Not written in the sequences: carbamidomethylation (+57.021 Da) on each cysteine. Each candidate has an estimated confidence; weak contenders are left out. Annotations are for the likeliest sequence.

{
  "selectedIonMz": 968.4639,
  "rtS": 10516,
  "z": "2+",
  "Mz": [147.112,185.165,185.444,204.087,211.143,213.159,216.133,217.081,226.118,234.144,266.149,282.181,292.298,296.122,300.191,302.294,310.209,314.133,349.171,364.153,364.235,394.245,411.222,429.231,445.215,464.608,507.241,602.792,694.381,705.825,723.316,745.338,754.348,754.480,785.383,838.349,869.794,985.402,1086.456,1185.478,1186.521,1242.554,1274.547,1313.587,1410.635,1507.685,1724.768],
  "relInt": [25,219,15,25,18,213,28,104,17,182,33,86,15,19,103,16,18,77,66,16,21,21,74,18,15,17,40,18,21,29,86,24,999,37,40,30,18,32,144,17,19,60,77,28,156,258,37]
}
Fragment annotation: 147.112 y1 +K, 234.144 y2 +S, 349.171 y3 +D, 507.241 y5 +SA, 723.316 y7 +SE, 838.349 y8 +D, 985.402 y9 +F, 1086.456 y10 +T, 1242.554 y12 +GV, 1313.587 y13 +A, 1410.635 y14 +P, 705.825 y14++, 1507.685 y15 +P, 754.348 y15++, 213.159 b2 +LV, 300.191 b3 +S, 429.231 b4 +E, 694.381 b7 +PPA, 216.133 y2-H2O, 745.338 y15-H2O++, 282.181 b3-H2O, 411.222 b4-H2O, 185.165 a2, 217.081 int SE, 226.118 int PAG, 266.149 int PPA, 296.122 int SEP-H2O, 314.133 int SEP
Putative peptide: LVSEPPAGVTFDSESADSK, secure, 99%
Molecular formula: C83H130N20O33
Cleavages seen: 14 of 18
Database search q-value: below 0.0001

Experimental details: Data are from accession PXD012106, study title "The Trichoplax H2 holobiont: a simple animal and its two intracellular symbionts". Organism(s): Trichoplax sp. H2. The sample: material: whole animals. Proteolysis: trypsin. The peptide ions were fragmented by HCD; the mass spectrometer was Q Exactive.